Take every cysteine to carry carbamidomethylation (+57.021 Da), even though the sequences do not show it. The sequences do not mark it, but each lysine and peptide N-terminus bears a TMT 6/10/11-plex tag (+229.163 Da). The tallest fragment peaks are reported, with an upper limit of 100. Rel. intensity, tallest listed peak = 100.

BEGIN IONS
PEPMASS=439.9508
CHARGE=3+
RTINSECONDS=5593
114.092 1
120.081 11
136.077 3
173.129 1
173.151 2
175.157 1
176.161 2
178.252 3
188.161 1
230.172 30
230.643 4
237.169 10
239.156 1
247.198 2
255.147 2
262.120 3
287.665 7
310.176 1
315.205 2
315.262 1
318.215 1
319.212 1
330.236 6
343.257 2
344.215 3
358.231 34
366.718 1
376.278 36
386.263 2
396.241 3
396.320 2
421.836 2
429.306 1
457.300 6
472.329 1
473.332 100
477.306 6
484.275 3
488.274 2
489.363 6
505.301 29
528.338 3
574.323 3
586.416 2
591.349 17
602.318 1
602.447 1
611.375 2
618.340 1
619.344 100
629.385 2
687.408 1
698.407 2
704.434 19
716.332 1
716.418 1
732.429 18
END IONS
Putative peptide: QFNILPK
Confidence in the match: high
Formula: C57[13C]8H106N12[15N]2O14; Error: +6.3 ppm; Backbone bonds with an ion: 6 of 6; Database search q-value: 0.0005; Source protein: Sigma54 specific transcriptional regulator, Fis family (Dhaf_4608, B8FXK8); Protein positions: 539-545; Observed mass: 1316.831 Da; Order not shown by the fragments: none
Peak assignments: 120.081 [imm(F)], 230.172 [intact tag], 237.169 [y2²⁺], 262.120 [internal FN], 330.236 [a1], 358.231 [b1], 376.278 [y1], 473.332 [y2], 477.306 [a2], 488.274 [b2-NH3], 505.301 [b2], 586.416 [y3], 591.349 [a3], 602.318 [b3-NH3], 619.344 [b3], 704.434 [a4], 732.429 [b4]

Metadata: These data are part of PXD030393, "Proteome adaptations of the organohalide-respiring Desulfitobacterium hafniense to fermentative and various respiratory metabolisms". The sample is from Desulfitobacterium hafniense DCB-2. The sample: strain: DCB-2; material: cells; extract: OFF-Gel peptide fraction; fraction: 12. Proteolysis: trypsin. Mass spectrometer Orbitrap Fusion Lumos, fragmentation HCD.